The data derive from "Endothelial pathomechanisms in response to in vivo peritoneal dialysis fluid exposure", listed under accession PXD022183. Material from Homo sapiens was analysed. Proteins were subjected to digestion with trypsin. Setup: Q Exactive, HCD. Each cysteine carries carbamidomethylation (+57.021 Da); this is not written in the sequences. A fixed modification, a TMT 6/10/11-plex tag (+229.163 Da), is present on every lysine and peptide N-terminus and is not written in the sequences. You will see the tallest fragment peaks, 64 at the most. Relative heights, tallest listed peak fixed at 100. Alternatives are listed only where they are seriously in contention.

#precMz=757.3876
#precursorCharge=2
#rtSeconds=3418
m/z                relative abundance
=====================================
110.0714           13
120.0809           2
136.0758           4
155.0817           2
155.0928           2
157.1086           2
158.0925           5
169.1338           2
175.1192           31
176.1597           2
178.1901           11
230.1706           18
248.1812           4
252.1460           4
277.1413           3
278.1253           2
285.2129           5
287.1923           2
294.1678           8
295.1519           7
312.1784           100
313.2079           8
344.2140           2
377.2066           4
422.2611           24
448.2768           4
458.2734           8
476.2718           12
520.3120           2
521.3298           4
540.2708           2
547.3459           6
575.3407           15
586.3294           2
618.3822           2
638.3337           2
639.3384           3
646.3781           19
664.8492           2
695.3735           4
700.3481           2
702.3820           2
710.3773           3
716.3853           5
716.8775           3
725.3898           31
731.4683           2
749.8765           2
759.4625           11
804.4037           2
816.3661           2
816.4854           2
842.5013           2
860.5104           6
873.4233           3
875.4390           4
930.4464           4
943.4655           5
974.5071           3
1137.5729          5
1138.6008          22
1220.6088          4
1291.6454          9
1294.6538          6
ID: M[+15.9949]YVALTYDHR
Reliability: near certain
Formula: C65[13C]4H105N16[15N]O19S
Monoisotopic mass: 1512.7598 Da
Mass error: +0.6 ppm
Backbone bonds with an ion: 6 of 9
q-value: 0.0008
Source protein: Dihydrolipoyllysine-residue succinyltransferase component of 2-oxoglutarate dehydrogenase complex, mitochondrial (DLST, P36957)
Position in protein: 416-425
Protein's organism: Homo sapiens
Fragment ions:
y_1	175.1192
y_2	312.1784
y_6	804.4037
y_7	875.4390
y_8	974.5071
y_9	1137.5729
b_1	377.2066
b_2	540.2708
b_3	639.3384
b_4	710.3773
y_1-H2O	157.1086
y_1-NH3	158.0925
y_2-H2O	294.1678
y_2-NH3	295.1519
b_2-CH4SO	476.2718
b_3-CH4SO	575.3407
b_4-CH4SO	646.3781
b_5-CH4SO	759.4625
b_6-CH4SO	860.5104
b_8-CH4SO	1138.6008
prec-CH4SO²⁺	725.3898
immonium H	110.0714
immonium Y	136.0758
cleaved tag	230.1706